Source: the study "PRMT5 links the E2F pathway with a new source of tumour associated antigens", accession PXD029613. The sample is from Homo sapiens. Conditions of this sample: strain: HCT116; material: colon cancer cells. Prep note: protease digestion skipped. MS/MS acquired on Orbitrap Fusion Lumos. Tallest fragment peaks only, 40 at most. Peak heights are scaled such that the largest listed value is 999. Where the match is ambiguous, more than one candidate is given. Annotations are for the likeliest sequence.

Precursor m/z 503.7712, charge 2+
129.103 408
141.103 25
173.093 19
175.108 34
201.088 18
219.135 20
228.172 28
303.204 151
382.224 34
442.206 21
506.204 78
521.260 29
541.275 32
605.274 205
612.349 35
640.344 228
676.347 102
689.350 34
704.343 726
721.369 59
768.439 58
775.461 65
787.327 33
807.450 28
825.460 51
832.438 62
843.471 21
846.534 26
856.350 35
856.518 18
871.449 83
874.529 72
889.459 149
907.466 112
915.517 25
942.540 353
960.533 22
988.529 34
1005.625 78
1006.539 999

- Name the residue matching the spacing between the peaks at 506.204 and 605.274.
  Gap: 99.070 | Match: valine (V) | Residue mass: 99.068

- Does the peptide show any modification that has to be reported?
  Yes. Modification(s): oxidation on M2.

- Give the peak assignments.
  parent at 1006.539, b6 at 704.343, b6-CH4SO at 640.344, b5 at 605.274, y3 at 303.204, b8 at 889.459, a6 at 676.347, b8-H2O at 871.449, b4 at 506.204, b7 at 832.438, b7-CH4SO at 768.439, b8-CH4SO at 825.460, y2 at 175.108, b5-CH4SO at 541.275, b4-CH4SO at 442.206

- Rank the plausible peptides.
  RM(+15.99)SDVVKGV
Chance of being right: 99%

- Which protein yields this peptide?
  La-related protein 4 (LARP4, Q71RC2), residues 503 to 511.

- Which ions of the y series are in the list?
  y2 and y3.